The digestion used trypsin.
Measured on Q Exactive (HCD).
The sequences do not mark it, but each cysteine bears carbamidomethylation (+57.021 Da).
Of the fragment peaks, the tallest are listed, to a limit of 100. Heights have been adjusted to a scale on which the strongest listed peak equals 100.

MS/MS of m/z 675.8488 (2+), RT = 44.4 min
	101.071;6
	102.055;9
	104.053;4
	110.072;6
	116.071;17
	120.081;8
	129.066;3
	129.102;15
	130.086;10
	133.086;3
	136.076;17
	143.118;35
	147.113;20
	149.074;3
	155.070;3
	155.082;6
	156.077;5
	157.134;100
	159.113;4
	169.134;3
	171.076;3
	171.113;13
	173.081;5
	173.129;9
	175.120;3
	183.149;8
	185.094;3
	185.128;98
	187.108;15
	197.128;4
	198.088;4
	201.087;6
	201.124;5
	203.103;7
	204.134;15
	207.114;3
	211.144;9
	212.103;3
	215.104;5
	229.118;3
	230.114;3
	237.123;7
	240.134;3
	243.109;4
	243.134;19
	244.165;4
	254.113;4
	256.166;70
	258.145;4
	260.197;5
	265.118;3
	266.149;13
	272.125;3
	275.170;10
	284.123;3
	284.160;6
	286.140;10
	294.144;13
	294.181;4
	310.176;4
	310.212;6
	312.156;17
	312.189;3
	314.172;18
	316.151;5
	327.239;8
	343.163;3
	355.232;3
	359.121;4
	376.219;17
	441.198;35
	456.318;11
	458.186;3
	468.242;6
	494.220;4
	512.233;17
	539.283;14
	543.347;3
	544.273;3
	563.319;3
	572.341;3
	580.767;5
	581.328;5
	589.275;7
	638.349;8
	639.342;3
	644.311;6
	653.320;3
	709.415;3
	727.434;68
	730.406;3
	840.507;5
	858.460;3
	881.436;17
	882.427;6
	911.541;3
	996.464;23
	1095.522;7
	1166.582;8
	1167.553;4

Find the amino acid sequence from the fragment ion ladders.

Precursor m/z = 675.8488, charge = 2+, neutral mass = 1349.683 Da.

y fragments, read from the C-terminus, starting with one water and one proton (19.018):
y1 147.113: +128.095 = K
y2 204.134: +57.021 = G
y3 275.170: +71.036 = A
y4 376.219: +101.049 = T
y5 539.283: +163.064 = Y
y6 638.349: +99.066 = V
y(n) 881.436: +243.087 = a gap that could be D + Q, or E + N, or G + W
y(n) 996.464: +115.028 = D
y(n) 1095.522: +99.058 = V
What remains between the final y ion and the whole peptide (MH+)? 255.17 = a gap that could be R + V

The b series goes from the N-terminus, and its starting value is a proton (1.007):
b2 185.128: +184.121 = a gap that could be A + L/I
b3 256.166: +71.038 = A
b4 355.232: +99.066 = V

These steps get as far as [gap 184.121]AVD[gap 243.087]VYTAGK, leaving the gaps open.

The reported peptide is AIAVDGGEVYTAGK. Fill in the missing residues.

AI accounts for the 184.121 gap (calc. 184.121).
GGE accounts for the 243.087 gap (calc. 243.086).
Total: 1349.683 Da calculated, 1349.683 Da from the precursor.

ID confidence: 99%
What each peak is: 147.113 y1+, 204.134 y2+, 275.170 y3+, 376.219 y4+, 539.283 y5+, 638.349 y6+, 881.436 y9+, 996.464 y10+, 1095.522 y11+, 185.128 b2+, 256.166 b3+, 355.232 b4+, 129.102 y1-H2O+, 130.086 y1-NH3+, 187.108 y2-NH3+, 258.145 y3-NH3+, 157.134 a2+, 327.239 a4+, 101.071 internal AG-CO, 129.066 internal AG, 143.118 internal AV-CO, 171.113 internal AV, 201.124 internal EV-CO, 212.103 internal TAG-H2O, 215.104 internal VD, 229.118 internal EV, 230.114 internal TAG, 237.123 internal YT-CO, 265.118 internal YT, 272.125 internal VDG, 286.140 internal AVD, 343.163 internal AVDG, 359.121 internal DGGE, 102.055 E immonium, 136.076 Y immonium